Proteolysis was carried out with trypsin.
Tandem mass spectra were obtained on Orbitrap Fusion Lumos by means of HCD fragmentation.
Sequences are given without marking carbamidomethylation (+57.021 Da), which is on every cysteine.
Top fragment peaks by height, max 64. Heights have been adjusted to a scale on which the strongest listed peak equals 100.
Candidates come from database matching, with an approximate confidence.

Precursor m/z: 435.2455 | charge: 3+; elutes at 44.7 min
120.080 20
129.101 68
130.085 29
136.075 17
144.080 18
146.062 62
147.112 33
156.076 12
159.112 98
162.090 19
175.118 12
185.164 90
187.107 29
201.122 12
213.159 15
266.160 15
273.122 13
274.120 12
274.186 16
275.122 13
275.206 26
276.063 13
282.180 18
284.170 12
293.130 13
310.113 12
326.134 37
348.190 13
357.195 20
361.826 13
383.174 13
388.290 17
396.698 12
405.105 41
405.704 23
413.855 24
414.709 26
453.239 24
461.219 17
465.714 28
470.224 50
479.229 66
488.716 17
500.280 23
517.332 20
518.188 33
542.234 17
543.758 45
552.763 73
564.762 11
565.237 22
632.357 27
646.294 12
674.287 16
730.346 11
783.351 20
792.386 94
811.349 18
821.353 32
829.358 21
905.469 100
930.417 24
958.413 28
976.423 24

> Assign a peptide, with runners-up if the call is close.
VLSVLCDELKK
Confidence: very high, 99%

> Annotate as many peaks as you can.
129.101 is y1-H2O+ | 130.085 is y1-NH3+ | 147.112 is y1+ | 185.164 is a2+ | 213.159 is b2+ | 275.206 is y2+ | 282.180 is b3-H2O+ | 388.290 is y3+ | 396.698 is y6++ | 405.105 is int(CDE) | 453.239 is y7++ | 517.332 is y4+ | 518.188 is int(LCDE) | 632.357 is y5+ | 792.386 is y6+ | 905.469 is y7+

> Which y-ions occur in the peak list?
y1, y2, y3, y4, y5, y6 and y7.

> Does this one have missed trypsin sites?
1, on the C-terminal side of K10.

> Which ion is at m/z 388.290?
Peak at m/z 388.290, assigned y3+: the last 3 residues (LKK), charge 1+.

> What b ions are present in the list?
b2.